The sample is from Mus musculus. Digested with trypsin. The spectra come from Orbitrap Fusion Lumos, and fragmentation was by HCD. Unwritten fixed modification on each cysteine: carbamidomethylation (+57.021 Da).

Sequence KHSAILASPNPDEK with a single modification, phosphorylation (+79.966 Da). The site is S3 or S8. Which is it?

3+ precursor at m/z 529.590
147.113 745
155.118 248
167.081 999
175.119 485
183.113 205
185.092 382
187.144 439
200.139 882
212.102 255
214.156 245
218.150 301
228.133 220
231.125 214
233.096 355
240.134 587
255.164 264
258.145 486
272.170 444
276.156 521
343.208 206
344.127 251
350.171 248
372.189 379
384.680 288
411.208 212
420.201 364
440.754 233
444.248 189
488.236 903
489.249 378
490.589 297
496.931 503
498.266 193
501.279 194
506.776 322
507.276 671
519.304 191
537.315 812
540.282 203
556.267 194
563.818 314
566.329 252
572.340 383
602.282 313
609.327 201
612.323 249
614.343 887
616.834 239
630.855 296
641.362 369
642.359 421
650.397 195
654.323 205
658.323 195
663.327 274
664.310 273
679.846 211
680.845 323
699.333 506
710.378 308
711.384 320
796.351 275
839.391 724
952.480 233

The site of modification is S8; the peptide is KHSAILAS[Phospho]PNPDEK. A modification at S8 accounts for b5 at 537.315 and b6 at 650.397, whereas one at S3 does not.

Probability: 0.99
Annotated peaks:
147.113: y1
258.145: y2-18
276.156: y2
350.171: y6^2
384.680: y7-98^2
420.201: y8-98^2
488.236: y4
496.931: precursor-98^3
501.279: b10-98^2
519.304: b5-18
537.315: b5
602.282: y5
612.323: y12-98^2
650.397: b6
680.845: y13-98^2
699.333: y6
839.391: y8-98
952.480: y9-98